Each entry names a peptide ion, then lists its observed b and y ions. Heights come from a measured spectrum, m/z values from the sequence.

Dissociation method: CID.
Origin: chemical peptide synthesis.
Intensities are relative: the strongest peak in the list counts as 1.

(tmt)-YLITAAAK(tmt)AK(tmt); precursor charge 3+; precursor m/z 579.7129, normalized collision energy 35
376.276[0.104] y1
393.234[0.104] b1
402.789[0.021] y3^2
438.308[0.125] y4^2
447.313[0.135] y2
473.826[0.062] y5^2
506.318[0.094] b2
509.345[0.125] y6^2
559.869[0.302] y7^2
616.411[0.260] y8^2
619.402[0.115] b3
645.913[0.167] b8^2
672.953[0.302] y9^2
681.431[0.094] b9^2
720.449[0.073] b4
791.486[1.000] b5
804.571[0.052] y3
862.524[0.052] b6
875.608[0.031] y4
933.561[0.021] b7
946.645[0.021] y5
1017.682[0.021] y6

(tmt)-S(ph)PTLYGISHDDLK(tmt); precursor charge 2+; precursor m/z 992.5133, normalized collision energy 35
376.276[0.010] y1
489.360[0.020] y2
604.387[0.020] y3
804.879[0.010] b12^2
856.473[0.010] y5
928.438[0.020] b6
943.505[1.000] y6
1113.610[0.010] y8
1276.673[0.020] y9
1587.858[0.020] y12

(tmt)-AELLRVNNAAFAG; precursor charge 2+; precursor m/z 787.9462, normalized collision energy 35
301.207[0.030] b1
430.250[0.080] b2
513.319[0.040] b7^2
543.334[0.060] b3
570.340[0.120] b8^2
605.859[0.290] b9^2
641.377[0.420] b10^2
656.418[0.060] b4
714.912[1.000] b11^2
750.430[0.670] b12^2
812.519[0.030] b5
911.588[0.020] b6
919.474[0.040] y9
1025.630[0.020] b7
1032.558[0.040] y10
1139.673[0.020] b8
1145.643[0.060] y11
1210.711[0.030] b9
1274.685[0.040] y12
1281.748[0.090] b10

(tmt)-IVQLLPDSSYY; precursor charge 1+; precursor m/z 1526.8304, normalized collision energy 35
442.323[0.040] b2
570.381[0.280] b3
683.465[0.460] b4
731.288[0.070] y6
796.549[1.000] b5
844.372[0.030] y7
893.602[0.010] b6
1008.629[0.340] b7
1085.515[0.010] y9
1095.661[0.080] b8
1182.693[0.120] b9
1184.583[0.020] y10
1345.756[0.190] b10

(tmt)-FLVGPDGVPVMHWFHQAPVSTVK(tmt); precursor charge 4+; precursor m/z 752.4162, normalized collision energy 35
376.276[0.260] y1
377.239[0.060] b1
430.276[0.190] y6^2
465.795[0.030] y7^2
475.344[0.150] y2
490.323[0.070] b2
529.824[0.020] y8^2
576.392[0.140] y3
589.391[0.210] b3
598.353[0.050] y9^2
599.654[0.030] y13^3
646.413[0.140] b4
650.341[0.040] b15^3
663.424[0.410] y4
665.028[0.300] y15^3
671.888[0.060] y10^2
693.028[0.380] b16^3
698.050[0.060] y16^3
716.707[0.380] b17^3
717.057[0.830] y17^3
739.905[0.060] b12^2
743.465[0.070] b5
762.492[0.060] y5
764.927[0.030] y11^2
782.080[0.390] b19^3
787.751[0.030] y19^3
806.758[0.060] y20^3
811.091[0.140] b20^3
832.945[0.360] b13^2
839.781[0.130] y21^3
844.773[0.060] b21^3
858.492[0.130] b6
859.545[0.530] y6
877.475[0.090] y22^3
898.977[0.090] y13^2
906.479[0.090] b14^2
915.514[0.290] b7
930.582[0.100] y7
948.511[0.030] y14^2
975.008[0.080] b15^2
997.038[1.000] y15^2
1014.582[0.380] b8
1039.038[0.060] b16^2
1046.572[0.010] y16^2
1058.641[0.010] y8
1074.556[0.580] b17^2
1132.596[0.010] y18^2
1172.617[0.020] b19^2
1195.700[0.020] y9
1210.703[0.010] b10
1342.768[0.020] y10

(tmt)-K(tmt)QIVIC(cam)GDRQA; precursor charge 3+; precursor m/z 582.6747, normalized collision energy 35
218.114[0.010] y2
294.218[0.101] b1^2
358.247[0.434] b2^2
374.215[0.303] y3
414.789[0.465] b3^2
459.727[0.030] y8^2
464.323[0.485] b4^2
489.242[0.020] y4
516.269[0.111] y9^2
520.865[0.313] b5^2
546.263[0.111] y5
587.428[0.061] b1
600.881[0.182] b6^2
629.391[0.081] b7^2
686.905[1.000] b8^2
706.294[0.212] y6
715.487[0.030] b2
764.955[0.061] b9^2
819.378[0.283] y7
828.571[0.061] b3
918.446[0.202] y8
927.639[0.040] b4
1031.530[0.051] y9
1040.723[0.030] b5
1159.589[0.040] y10

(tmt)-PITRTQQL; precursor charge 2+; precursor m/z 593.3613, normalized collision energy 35
260.160[0.030] y2
323.188[0.020] y5^2
327.223[0.020] b1
349.232[0.090] b4^2
399.755[0.060] b5^2
440.307[0.170] b2
463.785[0.220] b6^2
489.267[0.030] y4
527.814[1.000] b7^2
541.355[0.190] b3
645.368[0.030] y5
697.456[0.050] b4
746.416[0.120] y6
798.503[0.040] b5
859.500[0.060] y7
926.562[0.050] b6
1054.621[0.020] b7

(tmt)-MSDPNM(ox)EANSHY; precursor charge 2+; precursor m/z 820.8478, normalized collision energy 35
319.140[0.073] y2
361.211[0.024] b1
406.172[0.049] y3
448.243[0.024] b2
520.215[0.049] y4
563.270[1.000] b3
591.252[0.073] y5
720.295[0.024] y6
730.311[0.195] b11^2
774.365[0.049] b5
921.401[0.024] b6
1050.443[0.098] b7
1078.426[0.537] y9
1121.480[0.098] b8
1235.523[0.122] b9
1322.555[0.122] b10

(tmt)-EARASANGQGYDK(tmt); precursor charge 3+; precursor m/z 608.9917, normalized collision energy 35
293.679[0.030] b3^2
329.198[0.010] b4^2
359.213[0.100] b1
372.714[0.020] b5^2
376.276[0.500] y1
408.232[0.020] b6^2
430.250[0.040] b2
448.737[0.010] y6^2
465.254[0.090] b7^2
491.303[0.240] y2
493.764[0.110] b8^2
541.277[0.030] y8^2
557.794[0.280] b9^2
584.793[0.120] y9^2
586.351[0.370] b3
654.366[0.240] y3
657.388[0.020] b4
667.836[0.150] b11^2
698.363[0.030] y11^2
711.387[0.340] y4
725.350[1.000] b12^2
733.881[0.330] y12^2
744.420[0.020] b5
815.457[0.020] b6
839.446[0.040] y5
896.468[0.060] y6
929.500[0.030] b7
986.522[0.020] b8
1081.548[0.010] y8
1114.580[0.030] b9
1239.617[0.010] y10
1449.692[0.010] b12

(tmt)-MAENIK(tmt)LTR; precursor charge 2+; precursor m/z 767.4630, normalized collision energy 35
276.167[0.075] y2
361.211[0.475] b1
389.251[0.100] y3
432.248[0.300] b2
487.321[0.550] y6^2
551.843[0.025] y7^2
561.290[0.550] b3
573.341[0.325] b6^2
587.361[0.250] y8^2
629.883[0.375] b7^2
675.333[0.275] b4
680.407[0.525] b8^2
746.509[0.725] y4
788.417[0.175] b5
859.593[0.150] y5
973.636[0.800] y6
1102.678[0.475] y7
1145.675[0.150] b6
1173.715[1.000] y8
1258.759[0.225] b7
1359.807[0.600] b8

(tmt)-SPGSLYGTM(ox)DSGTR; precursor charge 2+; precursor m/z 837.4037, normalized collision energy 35
317.202[0.286] b1
420.220[1.000] y4
671.393[0.143] b5
783.330[0.143] y7
1254.587[0.428] b10
1357.605[0.428] y13

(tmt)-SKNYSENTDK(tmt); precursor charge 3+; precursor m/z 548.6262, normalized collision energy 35
246.155[0.010] y2^2
280.174[0.020] b3^2
296.679[0.020] y3^2
353.700[0.100] y4^2
361.705[0.120] b4^2
376.276[0.410] y1
405.221[0.280] b5^2
418.222[0.100] y5^2
445.297[0.190] b2
461.738[0.280] y6^2
469.743[0.260] b6^2
491.303[1.000] y2
526.764[0.900] b7^2
559.340[0.380] b3
577.288[0.640] b8^2
592.350[0.470] y3
600.291[0.060] y8^2
634.801[0.320] b9^2
664.338[0.020] y9^2
706.393[0.380] y4
722.403[0.390] b4
809.435[0.300] b5
835.436[0.080] y5
922.468[0.110] y6
938.478[0.270] b6
1052.521[0.020] b7

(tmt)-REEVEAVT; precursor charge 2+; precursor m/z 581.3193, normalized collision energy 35
372.216[0.020] b4^2
386.271[0.010] b1
436.737[0.240] b5^2
472.256[0.630] b6^2
515.314[0.030] b2
521.790[1.000] b7^2
644.357[0.020] b3
743.425[0.020] b4
872.468[0.030] b5
943.505[0.120] b6
1042.573[0.030] b7